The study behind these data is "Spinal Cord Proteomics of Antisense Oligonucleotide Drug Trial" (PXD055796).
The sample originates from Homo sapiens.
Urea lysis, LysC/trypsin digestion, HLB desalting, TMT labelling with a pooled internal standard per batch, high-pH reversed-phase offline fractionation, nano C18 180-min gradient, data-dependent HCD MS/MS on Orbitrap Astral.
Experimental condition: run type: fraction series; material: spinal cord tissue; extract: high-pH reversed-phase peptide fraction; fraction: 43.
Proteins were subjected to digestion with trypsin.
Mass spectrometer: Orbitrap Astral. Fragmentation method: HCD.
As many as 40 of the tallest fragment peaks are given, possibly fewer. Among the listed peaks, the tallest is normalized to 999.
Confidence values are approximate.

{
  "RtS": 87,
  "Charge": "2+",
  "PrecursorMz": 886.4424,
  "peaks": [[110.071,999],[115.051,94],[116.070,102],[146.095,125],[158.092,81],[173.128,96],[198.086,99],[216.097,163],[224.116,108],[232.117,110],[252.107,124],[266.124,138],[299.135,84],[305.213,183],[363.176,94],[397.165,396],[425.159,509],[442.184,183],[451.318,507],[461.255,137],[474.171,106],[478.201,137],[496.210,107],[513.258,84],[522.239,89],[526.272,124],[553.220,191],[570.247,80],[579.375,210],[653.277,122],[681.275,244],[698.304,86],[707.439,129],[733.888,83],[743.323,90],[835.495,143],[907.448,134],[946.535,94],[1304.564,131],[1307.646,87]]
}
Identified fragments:
  451.32 y1 +K[TMTpro]
  579.38 y2 +Q
  707.44 y3 +Q
  835.50 y4 +Q
  425.16 b3 +[Acetyl]-MNH
  553.22 b4 +Q
  681.28 b5 +Q
  946.54 y5-NH3
  397.17 a3
  653.28 a5
  224.12 NH-CO internal
  252.11 NH internal
  266.12 HQ internal
  522.24 HQQQ internal
  110.07 H immonium
  305.21 intact tag
Proposed peptides:
1. [Acetyl]-MNHQQQQQQQK[TMTpro] 99%
Modified residues: acetylation on the N-terminus and a TMTpro tag on K11 | Elemental formula: C66[13C]7H119N23[15N]2O24S | Calculated mass: 1770.8756 Da | Precursor mass error: -3.0 ppm | Bonds covered: 7 of 10 | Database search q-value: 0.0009 | Protein match: Ubiquitin carboxyl-terminal hydrolase 7 (USP7, Q93009) | Location: 1-11 | Stretches of unproven order: M1-H3